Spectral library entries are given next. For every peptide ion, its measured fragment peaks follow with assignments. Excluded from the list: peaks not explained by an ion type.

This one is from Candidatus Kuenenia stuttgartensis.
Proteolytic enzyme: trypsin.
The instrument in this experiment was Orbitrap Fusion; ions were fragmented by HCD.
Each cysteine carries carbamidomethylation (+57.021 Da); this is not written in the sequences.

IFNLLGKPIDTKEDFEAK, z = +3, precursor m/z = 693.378
120.082|502 <imm(F)>
129.103|644 <y1-H2O>
147.114|213 <y1>
186.125|300 <int. GK>
200.140|278 <y2-H2O>
218.151|418 <y2>
228.136|323 <int. NL>
233.166|899 <a2>
261.161|402 <b2>
262.120|314 <int. FN>
299.209|159 <int. LGK>
341.220|235 <int. NLL>
375.204|775 <b3>
460.294|156 <a4>
484.243|266 <y8++>
488.289|217 <b4>
494.263|186 <y4>
646.825|598 <y11++>
710.873|134 <y12++>
738.334|322 <y6>
739.384|456 <y13++>
795.926|609 <y14++>
852.468|261 <y15++>
909.490|490 <y16++>
967.478|197 <y8>
983.025|258 <y17++>
1082.505|209 <y9>
1292.642|1000 <y11>
How sure: 0.99

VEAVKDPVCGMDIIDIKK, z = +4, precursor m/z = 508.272
129.103|811 <y1-H2O>
133.044|254 <imm(C(cam))>
147.114|220 <y1>
201.125|976 <a2>
218.061|134 <int. CG>
229.120|1000 <b2>
242.188|122 <int. IK>
275.209|325 <y2>
300.157|159 <b3>
388.294|302 <y3>
414.237|164 <int. AVKD>
440.253|154 <int. VKDP>
457.232|117 <int. DIID>
464.129|266 <int. CGMD>
503.322|570 <y4>
596.810|137 <y10++>
616.406|541 <y5>
721.392|145 <b7-H2O>
729.491|211 <y6>
739.402|128 <b7>
844.519|451 <y7>
1032.581|291 <y9>
1192.613|205 <y10>
How sure: 0.99

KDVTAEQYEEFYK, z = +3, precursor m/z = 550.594
120.082|331 <imm(F)>
129.103|160 <y1-H2O>
136.077|1000 <imm(Y)>
147.114|185 <y1>
244.131|111 <b2>
249.125|104 <int. EF-CO>
259.094|99 <int. EE>
277.120|90 <int. EF>
293.115|96 <int. YE>
310.178|302 <y2>
343.200|129 <b3>
422.158|108 <int. YEE>
426.237|199 <b4-H2O>
444.248|148 <b4>
457.247|233 <y3>
494.727|109 <y7-H2O++>
497.275|146 <b5-H2O>
515.286|477 <b5>
568.280|95 <y4-H2O>
586.291|291 <y4>
626.318|90 <b6-H2O>
644.329|320 <b6>
697.323|146 <y5-H2O>
715.334|456 <y5>
772.388|206 <b7>
878.399|579 <y6>
989.431|189 <y7-NH3>
How sure: 0.99

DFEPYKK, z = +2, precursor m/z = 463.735
120.082|121 <imm(F)>
129.103|244 <y1-H2O>
130.087|29 <y1-NH3>
136.077|81 <imm(Y)>
147.114|61 <y1>
233.130|85 <int. PY-CO>
235.109|1000 <a2>
245.093|33 <b2-H2O>
249.125|59 <int. FE-CO>
257.199|37 <y2-H2O>
258.183|12 <y2-NH3>
261.125|80 <int. PY>
263.104|214 <b2>
268.167|17 <y4++>
275.209|147 <y2>
277.120|43 <int. FE>
292.167|130 <int. YK>
323.683|57 <y5-H2O++>
389.220|86 <int. PYK>
392.147|18 <b3>
406.223|19 <y6++>
438.273|70 <y3>
517.316|22 <y4-H2O>
518.264|31 <int. EPYK>
535.327|472 <y4>
646.359|223 <y5-H2O>
664.370|116 <y5>
How sure: 0.99

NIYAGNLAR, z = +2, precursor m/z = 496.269
136.077|124 <imm(Y)>
175.120|600 <y1>
200.141|722 <a2>
228.136|132 <b2>
530.308|172 <y5>
601.345|354 <y6>
764.409|1000 <y7>
How sure: 0.98